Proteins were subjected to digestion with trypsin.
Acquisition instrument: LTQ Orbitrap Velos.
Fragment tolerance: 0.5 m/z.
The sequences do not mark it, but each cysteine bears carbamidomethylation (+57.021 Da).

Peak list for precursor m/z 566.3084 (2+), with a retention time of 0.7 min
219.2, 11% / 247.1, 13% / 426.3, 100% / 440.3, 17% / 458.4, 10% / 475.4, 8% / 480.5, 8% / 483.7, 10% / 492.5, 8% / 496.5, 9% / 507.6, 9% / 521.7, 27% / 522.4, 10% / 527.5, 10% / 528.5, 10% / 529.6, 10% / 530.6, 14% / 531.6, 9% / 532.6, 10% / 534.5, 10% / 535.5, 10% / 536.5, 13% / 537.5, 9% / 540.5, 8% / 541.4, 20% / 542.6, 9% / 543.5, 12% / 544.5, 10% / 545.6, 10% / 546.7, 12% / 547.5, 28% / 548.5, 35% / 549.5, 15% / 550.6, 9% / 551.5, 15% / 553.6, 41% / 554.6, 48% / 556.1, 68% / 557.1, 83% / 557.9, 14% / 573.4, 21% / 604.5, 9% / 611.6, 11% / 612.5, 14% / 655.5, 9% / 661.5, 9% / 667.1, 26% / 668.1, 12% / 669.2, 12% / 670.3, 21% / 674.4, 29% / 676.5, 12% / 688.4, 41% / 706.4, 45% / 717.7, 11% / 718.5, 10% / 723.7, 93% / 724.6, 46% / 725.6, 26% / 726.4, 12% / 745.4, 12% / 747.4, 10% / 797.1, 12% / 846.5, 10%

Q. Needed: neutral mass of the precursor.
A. The expression (m/z − 1.00728) × 2 evaluates to 1130.602 Da.

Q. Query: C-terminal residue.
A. Arginine (R).

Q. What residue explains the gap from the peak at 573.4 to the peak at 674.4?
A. Gap: 101.0 | Match: threonine (T) | Residue mass: 101.0

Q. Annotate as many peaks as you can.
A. {"426.3": "y4", "573.4": "y5 +F", "674.4": "y6 +T", "745.4": "y7 +A", "846.5": "y8 +T", "480.5": "y9++ +L", "458.4": "b5", "706.4": "b7 +TF", "440.3": "b5-H2O", "541.4": "b6-H2O", "688.4": "b7-H2O", "557.1": "precursor-H2O++", "542.6": "b6-H2O 13C"}

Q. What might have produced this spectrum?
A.
1. ATLTATFPPGR (high, 99%)

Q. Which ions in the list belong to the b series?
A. b5 and b7.